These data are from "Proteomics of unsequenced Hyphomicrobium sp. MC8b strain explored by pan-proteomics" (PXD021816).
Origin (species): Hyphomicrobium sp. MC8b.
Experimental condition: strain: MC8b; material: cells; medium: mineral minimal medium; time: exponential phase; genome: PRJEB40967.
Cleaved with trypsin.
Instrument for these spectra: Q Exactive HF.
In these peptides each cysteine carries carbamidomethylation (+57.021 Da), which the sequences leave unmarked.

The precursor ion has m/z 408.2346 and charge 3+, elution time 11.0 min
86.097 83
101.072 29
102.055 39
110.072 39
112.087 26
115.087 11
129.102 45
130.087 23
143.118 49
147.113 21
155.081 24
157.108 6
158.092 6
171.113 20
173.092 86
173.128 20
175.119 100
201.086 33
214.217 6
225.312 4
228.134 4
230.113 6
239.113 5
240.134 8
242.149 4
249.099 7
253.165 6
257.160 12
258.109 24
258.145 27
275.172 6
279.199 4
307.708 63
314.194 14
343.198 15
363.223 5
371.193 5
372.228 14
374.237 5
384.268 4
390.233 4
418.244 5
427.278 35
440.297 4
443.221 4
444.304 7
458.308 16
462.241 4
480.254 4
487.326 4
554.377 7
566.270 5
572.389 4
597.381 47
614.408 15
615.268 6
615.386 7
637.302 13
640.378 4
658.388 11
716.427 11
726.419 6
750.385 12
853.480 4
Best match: VAAQHTGAIVQK
Estimated probability: 99%
Modified residues: none
Formula: C53H91N17O16
Calculated mass: 1221.6830 Da
Backbone bonds with an ion: 9 of 11
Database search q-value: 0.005
Labelled peaks: 86.097 -> L/I immonium | 101.072 -> Q immonium | 110.072 -> H immonium | 129.102 -> y1-H2O | 130.087 -> y1-NH3 | 143.118 -> a2 | 147.113 -> y1 | 171.113 -> b2 | 230.113 -> internal-TGA | 242.149 -> b3 | 257.160 -> y2-H2O | 258.145 -> y2-NH3 | 275.172 -> y2 | 343.198 -> internal-TGAI | 374.237 -> y3 | 418.244 -> y8-H2O²⁺ | 487.326 -> y4 | 615.386 -> y6 | 716.427 -> y7 | 853.480 -> y8